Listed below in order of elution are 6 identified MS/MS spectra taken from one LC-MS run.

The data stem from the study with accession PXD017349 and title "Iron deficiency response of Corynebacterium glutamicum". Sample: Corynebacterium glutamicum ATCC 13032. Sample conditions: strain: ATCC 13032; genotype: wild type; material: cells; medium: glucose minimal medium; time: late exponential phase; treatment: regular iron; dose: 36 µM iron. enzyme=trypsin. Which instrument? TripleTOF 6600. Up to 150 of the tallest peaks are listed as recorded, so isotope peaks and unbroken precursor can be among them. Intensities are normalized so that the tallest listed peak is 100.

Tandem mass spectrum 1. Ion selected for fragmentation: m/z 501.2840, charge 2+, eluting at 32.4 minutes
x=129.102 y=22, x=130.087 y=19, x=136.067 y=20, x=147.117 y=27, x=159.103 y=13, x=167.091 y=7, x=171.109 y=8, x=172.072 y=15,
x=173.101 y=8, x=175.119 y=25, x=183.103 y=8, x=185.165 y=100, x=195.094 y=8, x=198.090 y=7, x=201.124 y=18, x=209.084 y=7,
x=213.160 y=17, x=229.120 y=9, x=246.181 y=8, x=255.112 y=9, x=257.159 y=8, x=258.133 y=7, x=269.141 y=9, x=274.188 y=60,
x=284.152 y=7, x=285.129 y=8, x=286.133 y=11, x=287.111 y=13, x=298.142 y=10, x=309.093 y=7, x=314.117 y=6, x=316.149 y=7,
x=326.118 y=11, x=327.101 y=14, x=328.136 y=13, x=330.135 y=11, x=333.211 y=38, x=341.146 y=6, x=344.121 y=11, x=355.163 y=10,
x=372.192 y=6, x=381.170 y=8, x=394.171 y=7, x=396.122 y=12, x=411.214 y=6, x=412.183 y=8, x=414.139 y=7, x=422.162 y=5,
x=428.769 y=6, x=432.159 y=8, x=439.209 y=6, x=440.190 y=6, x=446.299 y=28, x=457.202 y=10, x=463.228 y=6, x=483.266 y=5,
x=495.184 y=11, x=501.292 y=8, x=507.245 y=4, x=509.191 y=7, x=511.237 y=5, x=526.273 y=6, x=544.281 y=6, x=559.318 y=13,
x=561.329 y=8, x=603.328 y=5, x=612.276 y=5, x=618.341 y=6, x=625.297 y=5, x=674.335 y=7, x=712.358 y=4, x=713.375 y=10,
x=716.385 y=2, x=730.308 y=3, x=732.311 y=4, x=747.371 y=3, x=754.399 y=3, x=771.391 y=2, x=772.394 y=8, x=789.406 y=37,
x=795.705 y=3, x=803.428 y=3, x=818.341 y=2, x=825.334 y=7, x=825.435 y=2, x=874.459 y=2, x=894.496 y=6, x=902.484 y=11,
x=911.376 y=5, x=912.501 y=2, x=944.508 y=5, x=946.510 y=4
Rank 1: VLGNGDISVK 0.99
Interpreted peaks: a2 185.165, y3 333.211, y8 789.406, y4 446.299, y1-H2O 129.102, y1-NH3 130.087, b2 213.160, internal-GNGD 344.121, y9 902.484, y8-NH3 772.394, y5 561.329, y2 246.181, internal-DIS 316.149, y6 618.341, y8-H2O 771.391

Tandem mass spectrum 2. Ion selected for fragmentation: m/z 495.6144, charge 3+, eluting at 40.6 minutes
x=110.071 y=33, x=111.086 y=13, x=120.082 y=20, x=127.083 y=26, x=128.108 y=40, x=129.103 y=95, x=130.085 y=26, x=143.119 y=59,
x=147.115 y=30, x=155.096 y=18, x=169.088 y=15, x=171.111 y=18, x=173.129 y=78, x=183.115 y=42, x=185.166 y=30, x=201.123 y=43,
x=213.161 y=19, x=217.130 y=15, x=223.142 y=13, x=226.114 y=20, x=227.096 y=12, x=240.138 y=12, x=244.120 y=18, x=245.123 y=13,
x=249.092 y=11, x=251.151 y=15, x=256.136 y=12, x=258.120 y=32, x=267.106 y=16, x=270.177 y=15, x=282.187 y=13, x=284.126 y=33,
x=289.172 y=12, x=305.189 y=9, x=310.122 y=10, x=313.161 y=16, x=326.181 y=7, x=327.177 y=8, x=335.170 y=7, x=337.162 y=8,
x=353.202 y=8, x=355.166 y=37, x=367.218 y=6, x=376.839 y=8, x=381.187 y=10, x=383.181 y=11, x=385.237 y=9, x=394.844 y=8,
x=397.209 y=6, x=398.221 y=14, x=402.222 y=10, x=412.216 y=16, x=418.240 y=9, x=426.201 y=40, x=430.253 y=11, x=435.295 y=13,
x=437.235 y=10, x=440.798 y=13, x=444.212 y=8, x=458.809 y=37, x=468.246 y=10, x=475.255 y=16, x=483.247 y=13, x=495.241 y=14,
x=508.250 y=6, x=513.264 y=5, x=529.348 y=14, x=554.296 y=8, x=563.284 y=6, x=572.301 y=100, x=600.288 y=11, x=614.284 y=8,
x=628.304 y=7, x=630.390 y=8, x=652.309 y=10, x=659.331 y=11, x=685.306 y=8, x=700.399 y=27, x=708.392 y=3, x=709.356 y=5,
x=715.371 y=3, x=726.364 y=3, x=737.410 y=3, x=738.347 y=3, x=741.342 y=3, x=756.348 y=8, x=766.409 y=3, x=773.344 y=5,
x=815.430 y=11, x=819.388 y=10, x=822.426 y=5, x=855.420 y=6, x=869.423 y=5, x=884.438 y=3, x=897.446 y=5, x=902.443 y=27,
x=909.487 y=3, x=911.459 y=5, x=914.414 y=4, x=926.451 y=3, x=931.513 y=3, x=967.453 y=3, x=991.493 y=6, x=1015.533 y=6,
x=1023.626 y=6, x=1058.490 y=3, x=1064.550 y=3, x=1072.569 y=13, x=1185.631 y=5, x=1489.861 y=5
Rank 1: VTVLGISDKPGEAAK 0.99
Interpreted peaks: y6 572.301, y1-H2O 129.103, a2 173.129, b2 201.123, b2-H2O 183.115, internal-PGEAA 426.201, internal-PGE 284.126, y1 147.115, y7 700.399, y9 902.443, y1-NH3 130.085, y5 475.255, b3-H2O 282.187, y11 1072.569, y8 815.430, y6-H2O 554.296, y10 1015.533, y12 1185.631, y9-H2O 884.438

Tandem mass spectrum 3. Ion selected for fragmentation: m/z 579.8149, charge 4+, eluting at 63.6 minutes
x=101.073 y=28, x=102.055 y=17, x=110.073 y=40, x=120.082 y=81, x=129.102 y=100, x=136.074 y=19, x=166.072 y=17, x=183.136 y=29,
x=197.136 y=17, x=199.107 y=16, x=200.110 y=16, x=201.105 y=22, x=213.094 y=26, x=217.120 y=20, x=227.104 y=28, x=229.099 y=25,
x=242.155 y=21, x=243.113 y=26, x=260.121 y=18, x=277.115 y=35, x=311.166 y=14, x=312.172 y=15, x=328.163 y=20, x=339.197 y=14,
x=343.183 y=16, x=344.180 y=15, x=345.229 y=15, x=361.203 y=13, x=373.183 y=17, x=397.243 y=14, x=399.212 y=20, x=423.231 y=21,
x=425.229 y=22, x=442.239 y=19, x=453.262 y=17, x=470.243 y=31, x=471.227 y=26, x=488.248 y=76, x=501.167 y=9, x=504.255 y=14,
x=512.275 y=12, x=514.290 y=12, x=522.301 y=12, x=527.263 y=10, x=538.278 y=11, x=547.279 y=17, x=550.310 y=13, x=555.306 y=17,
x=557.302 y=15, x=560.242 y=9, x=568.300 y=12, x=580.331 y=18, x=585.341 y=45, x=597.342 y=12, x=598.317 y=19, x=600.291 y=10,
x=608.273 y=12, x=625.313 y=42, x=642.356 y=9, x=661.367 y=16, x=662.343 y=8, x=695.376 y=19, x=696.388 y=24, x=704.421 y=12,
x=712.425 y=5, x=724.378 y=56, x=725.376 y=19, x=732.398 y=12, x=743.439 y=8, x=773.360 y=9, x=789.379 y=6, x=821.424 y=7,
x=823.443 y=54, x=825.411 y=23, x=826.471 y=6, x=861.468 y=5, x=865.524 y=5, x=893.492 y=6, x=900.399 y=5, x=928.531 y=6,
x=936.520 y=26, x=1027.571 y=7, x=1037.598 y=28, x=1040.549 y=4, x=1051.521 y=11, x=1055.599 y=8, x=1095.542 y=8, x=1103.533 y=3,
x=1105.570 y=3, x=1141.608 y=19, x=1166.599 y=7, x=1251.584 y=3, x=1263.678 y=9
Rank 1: IKPMLGAQVDPETIVVHPSER 0.90
Interpreted peaks: y4 488.248, y6 724.378, y7 823.443, y5 625.313, imm. H 110.073, y4-H2O 470.243, imm. Q 101.073, y8 936.520, y4-NH3 471.227, y6 isotope 725.376, y3-H2O 373.183, b4-NH3 453.262, imm. E 102.055, internal-ETI 344.180, y5-NH3 608.273, y11 1263.678, y10 1166.599

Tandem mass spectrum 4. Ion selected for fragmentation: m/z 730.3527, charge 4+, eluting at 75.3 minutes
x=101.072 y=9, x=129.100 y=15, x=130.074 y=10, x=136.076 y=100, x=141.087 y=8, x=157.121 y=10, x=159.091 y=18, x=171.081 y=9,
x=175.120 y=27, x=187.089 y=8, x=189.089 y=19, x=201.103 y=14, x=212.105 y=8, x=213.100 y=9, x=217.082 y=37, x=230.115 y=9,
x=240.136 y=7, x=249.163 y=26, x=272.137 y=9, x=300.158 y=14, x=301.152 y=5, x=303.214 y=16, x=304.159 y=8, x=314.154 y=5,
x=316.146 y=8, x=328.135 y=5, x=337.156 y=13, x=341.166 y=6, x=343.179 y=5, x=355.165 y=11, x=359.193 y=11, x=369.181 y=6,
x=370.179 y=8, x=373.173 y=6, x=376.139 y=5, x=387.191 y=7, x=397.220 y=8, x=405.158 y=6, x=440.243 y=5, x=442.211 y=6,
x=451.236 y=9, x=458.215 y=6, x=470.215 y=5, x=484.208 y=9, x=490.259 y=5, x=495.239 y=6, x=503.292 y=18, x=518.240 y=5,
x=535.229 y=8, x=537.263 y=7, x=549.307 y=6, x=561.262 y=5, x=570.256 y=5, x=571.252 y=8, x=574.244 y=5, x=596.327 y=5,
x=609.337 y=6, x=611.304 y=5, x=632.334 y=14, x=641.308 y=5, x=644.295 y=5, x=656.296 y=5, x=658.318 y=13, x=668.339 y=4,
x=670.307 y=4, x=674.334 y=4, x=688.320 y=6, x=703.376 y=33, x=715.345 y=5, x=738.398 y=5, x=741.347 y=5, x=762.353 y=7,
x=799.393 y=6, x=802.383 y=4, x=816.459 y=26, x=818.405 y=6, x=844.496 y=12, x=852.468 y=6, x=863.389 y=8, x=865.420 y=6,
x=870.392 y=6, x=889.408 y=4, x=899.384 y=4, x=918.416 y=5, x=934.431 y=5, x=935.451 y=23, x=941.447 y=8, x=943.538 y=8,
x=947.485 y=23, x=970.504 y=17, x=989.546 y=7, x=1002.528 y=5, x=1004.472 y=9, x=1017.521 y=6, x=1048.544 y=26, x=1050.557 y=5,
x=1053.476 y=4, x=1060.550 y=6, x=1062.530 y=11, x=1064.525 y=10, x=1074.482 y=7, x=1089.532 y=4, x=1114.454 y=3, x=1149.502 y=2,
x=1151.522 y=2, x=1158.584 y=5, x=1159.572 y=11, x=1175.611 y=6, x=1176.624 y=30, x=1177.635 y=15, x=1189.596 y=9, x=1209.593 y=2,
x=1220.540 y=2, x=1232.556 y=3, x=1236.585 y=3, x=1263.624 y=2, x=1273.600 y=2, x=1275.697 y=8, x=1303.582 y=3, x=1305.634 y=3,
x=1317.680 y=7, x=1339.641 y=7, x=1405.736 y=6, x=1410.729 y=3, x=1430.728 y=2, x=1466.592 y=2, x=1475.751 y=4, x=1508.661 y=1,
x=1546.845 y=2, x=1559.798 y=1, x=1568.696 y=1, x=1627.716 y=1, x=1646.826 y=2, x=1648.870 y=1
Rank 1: IYGTAWEDKESLDAYQTMLAEAEKR 0.90
Interpreted peaks: imm. Y 136.076, y6 703.376, y10 1176.624, y1 175.120, y7 816.459, a2 249.163, y9 1048.544, y8 947.485, imm. W 159.091, y4 503.292, y2 303.214, y10 isotope 1177.635, y5 632.334, internal-LDA 300.158, y10-NH3 1159.572, b9 1064.525, internal-GTA 230.115, imm. Q 101.072, internal-GTA-H2O 212.105, b15-NH3++ 863.389, internal-SLDA 387.191, y11 1339.641, b12-H2O++ 688.320, internal-EDK 373.173, b8-H2O 918.416, y6-H2O++ 343.179, y10-H2O 1158.584, b6-H2O 674.334, y12 1410.729

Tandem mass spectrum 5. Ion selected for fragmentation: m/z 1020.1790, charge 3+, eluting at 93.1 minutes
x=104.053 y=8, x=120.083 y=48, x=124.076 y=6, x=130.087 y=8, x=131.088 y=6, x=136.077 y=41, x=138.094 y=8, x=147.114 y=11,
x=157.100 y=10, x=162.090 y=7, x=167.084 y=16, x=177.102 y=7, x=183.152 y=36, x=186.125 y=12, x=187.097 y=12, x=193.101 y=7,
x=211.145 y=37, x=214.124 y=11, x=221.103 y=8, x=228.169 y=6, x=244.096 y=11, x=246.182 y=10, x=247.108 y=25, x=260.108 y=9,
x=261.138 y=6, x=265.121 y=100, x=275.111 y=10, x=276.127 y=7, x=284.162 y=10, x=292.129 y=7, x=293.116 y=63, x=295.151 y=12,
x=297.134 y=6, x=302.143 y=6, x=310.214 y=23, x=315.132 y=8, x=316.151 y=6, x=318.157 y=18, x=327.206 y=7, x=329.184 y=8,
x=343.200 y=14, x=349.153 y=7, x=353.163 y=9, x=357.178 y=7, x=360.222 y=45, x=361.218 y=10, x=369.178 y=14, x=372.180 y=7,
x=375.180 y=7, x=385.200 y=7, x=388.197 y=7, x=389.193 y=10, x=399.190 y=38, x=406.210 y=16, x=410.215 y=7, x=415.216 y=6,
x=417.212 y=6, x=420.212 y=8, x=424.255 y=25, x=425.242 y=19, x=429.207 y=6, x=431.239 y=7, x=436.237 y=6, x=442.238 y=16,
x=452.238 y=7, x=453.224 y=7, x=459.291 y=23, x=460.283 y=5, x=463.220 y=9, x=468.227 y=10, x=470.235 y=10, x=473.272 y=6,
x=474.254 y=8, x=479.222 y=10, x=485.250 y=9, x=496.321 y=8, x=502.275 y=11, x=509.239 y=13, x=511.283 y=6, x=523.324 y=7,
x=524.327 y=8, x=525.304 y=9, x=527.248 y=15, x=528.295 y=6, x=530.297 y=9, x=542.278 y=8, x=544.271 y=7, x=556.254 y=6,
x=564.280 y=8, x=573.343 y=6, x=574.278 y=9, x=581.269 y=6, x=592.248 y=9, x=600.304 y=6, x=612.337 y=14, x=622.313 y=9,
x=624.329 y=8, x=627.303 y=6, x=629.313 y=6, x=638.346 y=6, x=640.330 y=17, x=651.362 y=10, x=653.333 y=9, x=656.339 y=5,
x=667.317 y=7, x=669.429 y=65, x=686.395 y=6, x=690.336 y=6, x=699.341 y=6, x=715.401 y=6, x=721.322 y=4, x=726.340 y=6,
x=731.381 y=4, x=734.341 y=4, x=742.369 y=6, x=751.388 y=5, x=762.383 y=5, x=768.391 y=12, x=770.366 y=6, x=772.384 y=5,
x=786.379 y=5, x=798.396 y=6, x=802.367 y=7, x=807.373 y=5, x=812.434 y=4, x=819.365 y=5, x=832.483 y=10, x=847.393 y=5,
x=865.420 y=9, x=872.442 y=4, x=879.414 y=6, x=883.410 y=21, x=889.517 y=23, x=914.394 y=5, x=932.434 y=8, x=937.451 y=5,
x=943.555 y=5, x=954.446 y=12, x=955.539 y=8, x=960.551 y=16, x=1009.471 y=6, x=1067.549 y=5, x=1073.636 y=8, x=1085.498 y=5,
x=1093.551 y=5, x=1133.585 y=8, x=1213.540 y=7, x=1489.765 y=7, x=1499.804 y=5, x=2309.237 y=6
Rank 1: EYIPSVDAGIQDAMQYGFLAGYPLVNVK 0.90
Interpreted peaks: a2 265.121, y6 669.429, b2 293.116, imm. F 120.083, y3 360.222, imm. Y 136.077, internal-PSVD 399.190, internal-PLVN 424.255, y8 889.517, y4 459.291, internal-PLV 310.214, y9 960.551, internal-PSVDAG 527.248, y3-NH3 343.200, y1 147.114, internal-PSV 284.162, y7 832.483, y2 246.182, b9 932.434, imm. M 104.053, y10 1073.636, y1-NH3 130.087, internal-QDA 315.132, internal-PLVNV 523.324, internal-IQD 357.178, internal-AGY 292.129, internal-QYG 349.153, y2-H2O 228.169, b7-H2O 786.379

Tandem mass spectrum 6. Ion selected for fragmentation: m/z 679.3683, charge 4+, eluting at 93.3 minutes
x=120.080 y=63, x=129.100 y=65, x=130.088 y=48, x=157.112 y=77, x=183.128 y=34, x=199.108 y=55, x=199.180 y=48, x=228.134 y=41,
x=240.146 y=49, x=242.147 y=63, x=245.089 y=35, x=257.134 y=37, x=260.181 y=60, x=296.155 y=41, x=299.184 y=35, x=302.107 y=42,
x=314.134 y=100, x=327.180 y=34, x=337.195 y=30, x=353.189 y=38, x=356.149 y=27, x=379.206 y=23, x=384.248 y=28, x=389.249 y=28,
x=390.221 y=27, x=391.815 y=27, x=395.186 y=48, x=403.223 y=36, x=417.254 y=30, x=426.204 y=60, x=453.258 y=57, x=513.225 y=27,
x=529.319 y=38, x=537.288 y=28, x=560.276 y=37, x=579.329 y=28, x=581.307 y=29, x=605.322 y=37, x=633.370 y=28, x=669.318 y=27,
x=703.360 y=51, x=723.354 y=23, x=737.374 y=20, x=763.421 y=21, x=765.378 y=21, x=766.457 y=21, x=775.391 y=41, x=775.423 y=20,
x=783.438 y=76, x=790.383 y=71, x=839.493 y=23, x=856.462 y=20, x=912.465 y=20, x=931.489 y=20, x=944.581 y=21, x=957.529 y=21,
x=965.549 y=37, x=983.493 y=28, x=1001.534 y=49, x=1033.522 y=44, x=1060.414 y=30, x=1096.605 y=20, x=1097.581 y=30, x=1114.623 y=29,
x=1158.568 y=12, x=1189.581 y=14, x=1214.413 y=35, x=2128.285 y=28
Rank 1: EKLPESVFALLAGVAGVGSVSAAGDEIK 0.90
Interpreted peaks: internal-PES 314.134, b7 783.438, y8 790.383, imm. F 120.080, y7 703.360, b9 1001.534, y1-NH3 130.088, y11 1033.522, internal-AGV 228.134, internal-PESVF 560.276, b10-NH3 1097.581, b10 1114.623, y3 389.249, b15++ 763.421, y21-H2O++ 957.529, b8-H2O 912.465, b10-H2O 1096.605